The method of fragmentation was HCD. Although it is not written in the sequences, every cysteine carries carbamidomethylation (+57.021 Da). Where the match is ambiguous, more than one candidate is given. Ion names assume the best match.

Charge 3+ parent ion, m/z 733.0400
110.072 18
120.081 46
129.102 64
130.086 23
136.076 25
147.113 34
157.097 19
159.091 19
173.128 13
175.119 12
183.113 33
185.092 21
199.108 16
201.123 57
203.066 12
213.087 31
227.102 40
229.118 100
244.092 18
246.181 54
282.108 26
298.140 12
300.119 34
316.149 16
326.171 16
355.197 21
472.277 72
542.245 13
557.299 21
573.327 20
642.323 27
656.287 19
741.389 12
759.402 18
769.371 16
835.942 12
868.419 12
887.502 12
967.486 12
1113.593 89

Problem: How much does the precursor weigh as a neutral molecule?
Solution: The expression (m/z − 1.00728) × 3 evaluates to 2196.098 Da.

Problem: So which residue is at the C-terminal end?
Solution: K, that is, lysine.

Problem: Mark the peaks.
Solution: 129.10 y1-H2O | 130.09 y1-NH3 | 147.11 y1 | 157.10 int(SP-CO) | 159.09 imm W | 185.09 int(SP) | 199.11 int(TP) | 201.12 a2 | 203.07 int(DS) | 213.09 int(PD) | 227.10 int(PE) | 229.12 b2 | 244.09 int(EN) | 246.18 y2 | 282.11 int(DSP-H2O) | 298.14 b3-H2O | 300.12 int(DSP) | 316.15 b3 | 326.17 int(PEV) | 355.20 int(PEK) | 472.28 y4 | 542.25 int(PDSLE) | 557.30 y9^2 | 573.33 y5 | 642.32 int(PEKWT) | 656.29 int(PDSLEN) | 741.39 y6-H2O | 759.40 y6 | 887.50 y7 | 1113.59 y9

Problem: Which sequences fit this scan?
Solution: IDSPDSLENIPEKWTPEVK (secure, 99%)

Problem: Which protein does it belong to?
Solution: Transforming protein RhoA (RHOA, P61586), residues 86 to 104 (not unique: other genes encoding it, 1).

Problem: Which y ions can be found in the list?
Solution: y1, y2, y4, y5, y6, y7 and y9.

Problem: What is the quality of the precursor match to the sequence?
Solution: The expected m/z is 733.0390, making the error +1.4 ppm.

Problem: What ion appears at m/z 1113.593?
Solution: m/z 1113.593 is labelled y9, which refers to the last 9 residues (PEKWTPEVK), charge 1+.